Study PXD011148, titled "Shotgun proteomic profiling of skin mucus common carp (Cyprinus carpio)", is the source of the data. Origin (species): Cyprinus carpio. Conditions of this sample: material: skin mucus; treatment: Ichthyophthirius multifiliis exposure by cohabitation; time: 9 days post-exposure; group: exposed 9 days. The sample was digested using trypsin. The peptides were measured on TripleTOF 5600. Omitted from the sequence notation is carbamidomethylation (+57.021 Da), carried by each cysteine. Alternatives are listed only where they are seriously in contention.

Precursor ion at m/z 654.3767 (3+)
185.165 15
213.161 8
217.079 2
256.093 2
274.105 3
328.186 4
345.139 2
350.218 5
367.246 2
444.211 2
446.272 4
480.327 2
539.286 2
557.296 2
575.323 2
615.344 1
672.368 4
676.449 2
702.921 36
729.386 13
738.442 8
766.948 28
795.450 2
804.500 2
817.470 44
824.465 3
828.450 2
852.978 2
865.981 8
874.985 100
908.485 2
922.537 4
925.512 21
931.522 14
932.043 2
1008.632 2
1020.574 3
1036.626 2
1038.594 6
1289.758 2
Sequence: VLDTGAPIRIPVGPETLGR [99%]
PTMs: none
Elemental formula: C87H149N25O26
Theoretical neutral mass: 1960.1106 Da
Cleavages seen: 13 of 18
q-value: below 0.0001
Neutral mass: 1960.108 Da
Stretches of unproven order: P7-R9, T16-R19
Ion assignments:
y4 446.27
y5 575.32
y6 672.37
y7 729.39
y8 828.45
y9 925.51
y10 1038.59
y13²⁺ 702.92
y14²⁺ 738.44
y15²⁺ 766.95
y16²⁺ 817.47
y17²⁺ 874.99
y18²⁺ 931.52
b2 213.16
b3 328.19
b6 557.30
b10 1036.63
b13 1289.76
y9-NH3 908.49
y10-H2O 1020.57
y17-H2O²⁺ 865.98
y18-H2O²⁺ 922.54
b6-H2O 539.29
a2 185.17
internal-DTG-H2O 256.09
internal-DTG 274.11
internal-DTGA 345.14
internal-PIR 367.25
internal-PIRI 480.33
internal-PIRIPV 676.45